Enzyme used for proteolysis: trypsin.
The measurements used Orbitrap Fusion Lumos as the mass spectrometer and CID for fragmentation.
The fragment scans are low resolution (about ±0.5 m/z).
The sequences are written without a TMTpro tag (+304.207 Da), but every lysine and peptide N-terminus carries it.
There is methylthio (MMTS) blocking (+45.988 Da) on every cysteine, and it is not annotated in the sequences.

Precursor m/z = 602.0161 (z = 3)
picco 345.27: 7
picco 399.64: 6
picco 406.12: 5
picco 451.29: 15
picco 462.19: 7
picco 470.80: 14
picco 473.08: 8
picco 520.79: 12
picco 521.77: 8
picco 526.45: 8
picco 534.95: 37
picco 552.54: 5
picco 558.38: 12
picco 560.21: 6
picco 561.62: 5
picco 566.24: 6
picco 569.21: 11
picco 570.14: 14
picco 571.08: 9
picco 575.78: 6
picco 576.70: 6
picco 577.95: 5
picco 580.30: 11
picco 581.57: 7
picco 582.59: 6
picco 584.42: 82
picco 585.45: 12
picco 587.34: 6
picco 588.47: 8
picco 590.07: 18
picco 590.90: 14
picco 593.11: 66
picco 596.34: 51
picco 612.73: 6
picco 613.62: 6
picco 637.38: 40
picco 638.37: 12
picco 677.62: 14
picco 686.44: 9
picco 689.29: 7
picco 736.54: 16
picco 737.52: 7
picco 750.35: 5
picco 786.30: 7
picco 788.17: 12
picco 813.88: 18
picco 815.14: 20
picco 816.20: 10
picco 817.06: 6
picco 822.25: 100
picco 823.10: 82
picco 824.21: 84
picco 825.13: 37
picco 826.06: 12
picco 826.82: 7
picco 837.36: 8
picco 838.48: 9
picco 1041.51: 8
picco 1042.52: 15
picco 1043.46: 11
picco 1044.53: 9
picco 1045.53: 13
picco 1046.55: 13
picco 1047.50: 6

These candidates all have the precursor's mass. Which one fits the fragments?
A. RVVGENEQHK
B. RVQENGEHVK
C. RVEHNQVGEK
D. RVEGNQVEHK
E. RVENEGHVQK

C, peptide RVEHNQVGEK. b and y ions matched to peaks: 4 for A, 6 for B, 14 for C, 9 for D and 8 for E.

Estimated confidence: 99%
Peak labels:
ion	m/z
b3++	345.27
y1+	451.29
b5++	470.80
b6++	534.95
y7++	558.38
y2+	580.30
b7++	584.42
precursor-H2O+++	596.34
b8++	612.73
y3+	637.38
y3+ iso1	638.37
b9++	677.62
b3+	689.29
y4+	736.54
y4+ iso1	737.52